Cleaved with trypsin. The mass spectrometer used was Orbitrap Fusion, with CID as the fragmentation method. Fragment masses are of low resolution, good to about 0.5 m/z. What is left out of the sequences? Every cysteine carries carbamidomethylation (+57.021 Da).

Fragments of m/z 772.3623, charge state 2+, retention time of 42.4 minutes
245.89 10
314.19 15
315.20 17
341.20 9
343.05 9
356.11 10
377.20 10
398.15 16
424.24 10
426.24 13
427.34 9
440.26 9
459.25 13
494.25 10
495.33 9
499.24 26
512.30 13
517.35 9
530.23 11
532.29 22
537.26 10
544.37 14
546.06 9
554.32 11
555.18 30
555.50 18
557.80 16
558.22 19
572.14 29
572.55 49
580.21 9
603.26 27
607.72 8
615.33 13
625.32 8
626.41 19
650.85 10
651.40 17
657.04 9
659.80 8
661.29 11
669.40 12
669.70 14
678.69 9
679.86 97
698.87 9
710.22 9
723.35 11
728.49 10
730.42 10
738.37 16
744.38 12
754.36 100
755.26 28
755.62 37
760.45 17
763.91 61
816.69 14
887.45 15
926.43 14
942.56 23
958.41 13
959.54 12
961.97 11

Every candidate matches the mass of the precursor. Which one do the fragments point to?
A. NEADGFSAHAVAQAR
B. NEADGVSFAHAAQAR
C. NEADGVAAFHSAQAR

C = NEADGVAAFHSAQAR.

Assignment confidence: almost certain
Matched peaks: 315.20 (b_3), 459.25 (a_5), 532.29 (y_5), 558.22 (a_6 or y_11²⁺), 669.40 (y_6), 728.49 (b_8), 887.45 (y_8), 958.41 (y_9)